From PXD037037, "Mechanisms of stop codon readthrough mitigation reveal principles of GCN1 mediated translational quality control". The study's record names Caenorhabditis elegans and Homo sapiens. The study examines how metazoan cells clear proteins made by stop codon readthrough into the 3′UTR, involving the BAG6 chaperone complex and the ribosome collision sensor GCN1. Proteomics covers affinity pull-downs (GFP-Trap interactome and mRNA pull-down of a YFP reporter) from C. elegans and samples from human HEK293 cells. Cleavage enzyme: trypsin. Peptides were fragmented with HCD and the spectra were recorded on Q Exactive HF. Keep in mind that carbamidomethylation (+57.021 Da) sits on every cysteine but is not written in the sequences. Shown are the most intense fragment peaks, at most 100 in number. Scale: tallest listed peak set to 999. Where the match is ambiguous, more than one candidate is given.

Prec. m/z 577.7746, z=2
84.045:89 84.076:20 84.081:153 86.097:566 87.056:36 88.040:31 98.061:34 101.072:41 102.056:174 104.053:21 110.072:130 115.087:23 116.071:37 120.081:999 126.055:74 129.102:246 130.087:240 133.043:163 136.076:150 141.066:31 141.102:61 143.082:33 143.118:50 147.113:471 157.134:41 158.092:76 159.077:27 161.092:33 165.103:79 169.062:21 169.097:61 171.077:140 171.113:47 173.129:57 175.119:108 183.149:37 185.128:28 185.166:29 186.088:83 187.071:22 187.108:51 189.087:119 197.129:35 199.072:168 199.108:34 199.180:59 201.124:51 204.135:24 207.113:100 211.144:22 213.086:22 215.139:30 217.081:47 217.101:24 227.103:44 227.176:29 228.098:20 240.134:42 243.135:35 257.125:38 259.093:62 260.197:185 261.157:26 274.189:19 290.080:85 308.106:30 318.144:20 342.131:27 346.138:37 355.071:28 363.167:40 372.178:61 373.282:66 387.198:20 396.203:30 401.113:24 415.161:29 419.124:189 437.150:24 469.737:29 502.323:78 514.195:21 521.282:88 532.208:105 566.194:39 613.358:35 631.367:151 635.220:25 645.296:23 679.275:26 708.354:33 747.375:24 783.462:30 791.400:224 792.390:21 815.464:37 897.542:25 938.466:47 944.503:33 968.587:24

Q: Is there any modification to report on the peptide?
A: No reportable modification.

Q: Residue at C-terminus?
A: Lysine, written K.

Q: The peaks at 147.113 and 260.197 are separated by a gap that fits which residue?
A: The spacing comes out at 113.084. That corresponds to leucine or isoleucine (L/I), residue mass 113.084.

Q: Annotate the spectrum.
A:
- 147.113: y1+ +K
- 260.197: y2+ +I
- 373.282: y3+ +L
- 502.323: y4+ +E
- 631.367: y5+ +E
- 791.400: y6+ +C
- 396.203: y6++
- 938.466: y7+ +F
- 469.737: y7++
- 217.081: b2+ +ES
- 129.102: y1-H2O+
- 130.087: y1-NH3+
- 613.358: y5-H2O+
- 387.198: y6-H2O++
- 199.072: b2-H2O+
- 346.138: b3-H2O+
- 635.220: b5-H2O+
- 102.056: a1+
- 189.087: a2+
- 199.180: LI-CO internal
- 215.139: EL-CO internal
- 227.176: LI internal
- 243.135: EL internal
- 259.093: EE internal
- 290.080: CE internal
- 308.106: FC internal
- 372.178: EEL internal
- 401.113: CEE-H2O internal
- 419.124: CEE internal
- 437.150: FCE internal
- 532.208: CEEL internal
- 566.194: FCEE internal
- 84.045: immonium E-H2O
- 84.081: immonium K-NH3
- 86.097: immonium L/I
- 120.081: immonium F
- 133.043: immonium C(cam)

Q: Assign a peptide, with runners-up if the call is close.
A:
1. ESFCEELIK | 0.99